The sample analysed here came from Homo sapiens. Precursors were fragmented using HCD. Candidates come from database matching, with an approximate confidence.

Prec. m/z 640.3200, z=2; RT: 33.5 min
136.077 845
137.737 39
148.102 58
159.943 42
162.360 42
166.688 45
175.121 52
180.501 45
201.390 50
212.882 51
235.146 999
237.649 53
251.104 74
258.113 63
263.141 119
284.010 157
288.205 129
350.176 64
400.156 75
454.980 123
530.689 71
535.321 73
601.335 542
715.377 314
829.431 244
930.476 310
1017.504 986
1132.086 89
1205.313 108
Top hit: VYSTNNPSELR (0.99)
Mods: none
Monoisotopic mass: 1278.6204 Da
Precursor error: +3.9 ppm
Cleavages seen: 7 of 10
Protein match: COP9 signalosome complex subunit 3 (COPS3, Q9UNS2)
Protein positions: 266-276
Neutral mass: 1278.625 Da
Annotation: 235.15 is a2; 1017.50 is y9; 136.08 is immonium Y; 601.34 is y5; 715.38 is y6; 930.48 is y8; 829.43 is y7; 288.21 is y2; 263.14 is b2; 251.10 is int. YS; 350.18 is b3; 175.12 is y1